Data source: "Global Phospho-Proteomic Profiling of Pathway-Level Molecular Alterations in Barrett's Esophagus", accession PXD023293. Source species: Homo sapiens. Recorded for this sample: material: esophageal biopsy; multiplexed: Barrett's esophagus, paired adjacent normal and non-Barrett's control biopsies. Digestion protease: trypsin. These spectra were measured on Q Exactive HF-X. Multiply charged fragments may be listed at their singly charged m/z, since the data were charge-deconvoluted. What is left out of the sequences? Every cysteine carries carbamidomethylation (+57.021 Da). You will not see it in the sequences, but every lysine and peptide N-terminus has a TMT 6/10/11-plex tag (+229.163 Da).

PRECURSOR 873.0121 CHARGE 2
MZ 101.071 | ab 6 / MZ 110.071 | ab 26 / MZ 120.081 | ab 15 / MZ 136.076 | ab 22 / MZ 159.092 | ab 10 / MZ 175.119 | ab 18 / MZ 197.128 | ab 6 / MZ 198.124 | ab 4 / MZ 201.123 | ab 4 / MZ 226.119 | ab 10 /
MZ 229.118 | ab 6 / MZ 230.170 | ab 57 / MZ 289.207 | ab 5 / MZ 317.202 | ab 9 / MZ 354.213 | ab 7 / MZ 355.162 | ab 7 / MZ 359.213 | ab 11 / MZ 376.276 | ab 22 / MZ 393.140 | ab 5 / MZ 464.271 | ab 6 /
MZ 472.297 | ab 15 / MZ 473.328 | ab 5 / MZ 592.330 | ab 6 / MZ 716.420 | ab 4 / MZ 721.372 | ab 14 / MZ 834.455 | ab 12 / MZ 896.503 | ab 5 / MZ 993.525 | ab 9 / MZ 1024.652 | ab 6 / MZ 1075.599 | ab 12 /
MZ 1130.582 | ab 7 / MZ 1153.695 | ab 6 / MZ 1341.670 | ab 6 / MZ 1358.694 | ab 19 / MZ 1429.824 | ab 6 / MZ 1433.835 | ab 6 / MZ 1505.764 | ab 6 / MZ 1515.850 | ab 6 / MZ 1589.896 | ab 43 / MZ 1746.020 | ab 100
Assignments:
y1: 175.119
y9: 1024.652
y10: 1153.695
b1: 317.202
b2: 464.271
b3: 592.330
b4: 721.372
b5: 834.455
b7: 1075.599
y3-NH3: 354.213
a1: 289.207
imm(Q): 101.071
imm(F): 120.081
tag ion: 230.170
Proposed peptide: SFQEILQIVSPVR (0.99)
Modifications: only the fixed ones; Monoisotopic mass: 1744.0086 Da; Precursor error: +0.6 ppm; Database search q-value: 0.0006; Measured neutral mass: 1744.010 Da; Order not shown by the fragments: L6-Q7, I8-V12